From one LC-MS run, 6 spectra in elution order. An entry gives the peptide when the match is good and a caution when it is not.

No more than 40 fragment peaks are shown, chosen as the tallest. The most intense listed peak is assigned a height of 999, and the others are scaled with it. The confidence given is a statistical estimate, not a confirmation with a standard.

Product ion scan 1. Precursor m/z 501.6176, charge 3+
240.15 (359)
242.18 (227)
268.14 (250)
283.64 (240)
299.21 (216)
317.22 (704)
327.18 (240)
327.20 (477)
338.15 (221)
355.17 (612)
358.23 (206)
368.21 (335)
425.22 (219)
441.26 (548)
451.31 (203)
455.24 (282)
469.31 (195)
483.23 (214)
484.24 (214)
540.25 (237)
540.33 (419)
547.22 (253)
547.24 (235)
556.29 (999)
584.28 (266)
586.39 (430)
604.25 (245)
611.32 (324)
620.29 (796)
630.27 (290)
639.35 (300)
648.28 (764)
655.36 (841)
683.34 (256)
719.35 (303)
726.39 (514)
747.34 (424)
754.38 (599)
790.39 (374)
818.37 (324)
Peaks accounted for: 299.21 = y(3)-H2O; 317.22 = y(3); 327.20 = int VAVG; 355.17 = b(3)-CH4SO; 483.23 = b(4)-CH4SO; 547.22 = b(4); 584.28 = b(5)-CH4SO; 586.39 = y(6); 630.27 = b(5)-H2O; 648.28 = b(5); 683.34 = b(6)-CH4SO; 719.35 = a(6); 747.34 = b(6); 754.38 = b(7)-CH4SO; 790.39 = a(7); 818.37 = b(7)
Peptide call: DM[Oxidation]RQTVAVGVIKAV (90%)
Mods: oxidation on M2
Calculated monoisotopic mass: 1501.8286 Da

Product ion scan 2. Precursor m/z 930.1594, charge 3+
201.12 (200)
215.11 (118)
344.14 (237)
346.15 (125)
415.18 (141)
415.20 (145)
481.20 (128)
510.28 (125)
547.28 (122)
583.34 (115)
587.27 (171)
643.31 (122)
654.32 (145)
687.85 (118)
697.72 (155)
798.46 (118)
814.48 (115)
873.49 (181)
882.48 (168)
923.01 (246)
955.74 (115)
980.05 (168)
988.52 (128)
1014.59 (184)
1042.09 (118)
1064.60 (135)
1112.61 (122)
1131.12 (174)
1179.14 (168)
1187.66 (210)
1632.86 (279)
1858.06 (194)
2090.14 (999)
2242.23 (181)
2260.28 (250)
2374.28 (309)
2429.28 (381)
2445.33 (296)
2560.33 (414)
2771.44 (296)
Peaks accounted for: 201.12 = a(2); 344.14 = b(3); 415.18 = b(4); 882.48 = y(17) 2+; 923.01 = y(18)-H2O 2+; 1179.14 = y(23)-NH3 2+; 1187.66 = y(23) 2+; 2090.14 = y(20); 2242.23 = y(22)-H2O; 2260.28 = y(22); 2374.28 = y(23); 2445.33 = y(24); 2560.33 = y(25)
Peptide call: DIDANGILNVTATDKSTGKANKITITN (60%); or something else (40%)

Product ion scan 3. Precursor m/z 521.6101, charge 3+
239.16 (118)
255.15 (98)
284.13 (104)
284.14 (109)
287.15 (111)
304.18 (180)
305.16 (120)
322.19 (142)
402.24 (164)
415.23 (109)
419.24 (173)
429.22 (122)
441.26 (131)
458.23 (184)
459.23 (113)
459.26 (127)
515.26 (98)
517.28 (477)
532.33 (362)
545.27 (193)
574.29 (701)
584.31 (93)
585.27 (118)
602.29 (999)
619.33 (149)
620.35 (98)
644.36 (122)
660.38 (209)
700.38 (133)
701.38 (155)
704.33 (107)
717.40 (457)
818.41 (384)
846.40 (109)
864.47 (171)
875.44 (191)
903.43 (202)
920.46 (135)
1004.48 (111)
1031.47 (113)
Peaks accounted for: 255.15 = y(2)-NH3; 284.13 = b(3)-H2O; 304.18 = int FR; 322.19 = y(5)-NH3 2+; 419.24 = y(3); 458.23 = b(4); 532.33 = y(4); 545.27 = b(5); 574.29 = a(6); 585.27 = b(6)-NH3; 602.29 = b(6); 660.38 = y(5); 700.38 = y(6)-NH3; 717.40 = y(6); 818.41 = a(8); 846.40 = b(8); 864.47 = y(7); 875.44 = a(9); 903.43 = b(9); 1031.47 = b(10)
Peptide call: DSVRSGPFGQIFRP (50%); or DSVRSGPFGQLFRP (50%)
The sequence fits with Ile and with Leu.

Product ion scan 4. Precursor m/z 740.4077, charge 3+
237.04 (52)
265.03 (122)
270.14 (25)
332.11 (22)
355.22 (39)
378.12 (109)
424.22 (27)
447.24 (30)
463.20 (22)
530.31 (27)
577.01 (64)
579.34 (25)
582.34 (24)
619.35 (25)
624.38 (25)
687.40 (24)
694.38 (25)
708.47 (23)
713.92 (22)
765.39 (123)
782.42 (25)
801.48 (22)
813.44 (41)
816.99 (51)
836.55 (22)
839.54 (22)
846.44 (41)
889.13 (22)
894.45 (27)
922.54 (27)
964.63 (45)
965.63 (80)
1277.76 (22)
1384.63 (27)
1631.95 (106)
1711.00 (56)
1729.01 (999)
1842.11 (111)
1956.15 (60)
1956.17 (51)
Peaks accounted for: 237.04 = a(2); 265.03 = b(2); 378.12 = b(3); 582.34 = y(10)-NH3 2+; 836.55 = y(7); 964.63 = y(8); 1277.76 = y(11); 1631.95 = y(14); 1711.00 = y(15)-H2O; 1729.01 = y(15); 1842.11 = y(16)
Peptide call: DC[+45.9877]ILPPTRPTDKPLRLPLQ (90%)

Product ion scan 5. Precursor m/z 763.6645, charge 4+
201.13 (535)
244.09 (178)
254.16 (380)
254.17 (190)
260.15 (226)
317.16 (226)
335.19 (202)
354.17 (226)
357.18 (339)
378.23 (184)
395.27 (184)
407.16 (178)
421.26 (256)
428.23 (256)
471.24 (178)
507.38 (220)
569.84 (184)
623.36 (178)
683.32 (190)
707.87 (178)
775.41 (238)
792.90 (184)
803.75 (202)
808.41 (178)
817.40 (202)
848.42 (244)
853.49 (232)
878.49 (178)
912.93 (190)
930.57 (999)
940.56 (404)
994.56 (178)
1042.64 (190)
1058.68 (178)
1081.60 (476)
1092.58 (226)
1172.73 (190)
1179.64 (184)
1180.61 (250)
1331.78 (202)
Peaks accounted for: 201.13 = a(2); 357.18 = b(3); 407.16 = int YNE; 817.40 = b(13)-NH3 2+; 930.57 = y(8); 1058.68 = y(9); 1081.60 = b(9); 1092.58 = y(19) 2+; 1172.73 = y(10)
Peptide call: DLQLERINVYYNEATGNKYVPRAILV (60%); or something else (40%)

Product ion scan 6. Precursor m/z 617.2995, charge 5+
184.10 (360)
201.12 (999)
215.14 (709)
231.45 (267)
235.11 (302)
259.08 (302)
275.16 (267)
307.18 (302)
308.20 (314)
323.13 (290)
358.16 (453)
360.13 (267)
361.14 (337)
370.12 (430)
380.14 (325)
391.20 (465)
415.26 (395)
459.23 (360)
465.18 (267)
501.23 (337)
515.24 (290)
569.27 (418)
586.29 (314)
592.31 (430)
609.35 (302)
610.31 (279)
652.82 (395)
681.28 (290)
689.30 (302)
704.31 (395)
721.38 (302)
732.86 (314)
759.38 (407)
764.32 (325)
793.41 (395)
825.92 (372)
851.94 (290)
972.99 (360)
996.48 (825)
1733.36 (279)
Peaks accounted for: 201.12 = a(2); 358.16 = b(3); 681.28 = y(5); 732.86 = y(11) 2+; 759.38 = y(12)-H2O 2+; 996.48 = y(8)-CH4SO
Peptide call: DLEM[Oxidation]QIESLTEELAYLKKNHEEEM[Oxidation]K (60%); or something else (40%)

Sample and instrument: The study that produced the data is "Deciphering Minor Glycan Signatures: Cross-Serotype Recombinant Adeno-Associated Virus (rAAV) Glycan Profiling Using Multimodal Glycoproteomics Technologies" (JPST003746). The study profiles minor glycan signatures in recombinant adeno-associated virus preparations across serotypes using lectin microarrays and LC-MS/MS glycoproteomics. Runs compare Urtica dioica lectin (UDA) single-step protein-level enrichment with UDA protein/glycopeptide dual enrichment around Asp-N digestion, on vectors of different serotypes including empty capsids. Recorded for this sample: organism: adeno-associated virus (recombinant vector); strain: AAV serotype 5; material: purified recombinant AAV vector preparation. Cleaved with Asp-N. Run on timsTOF fleX MALDI-2.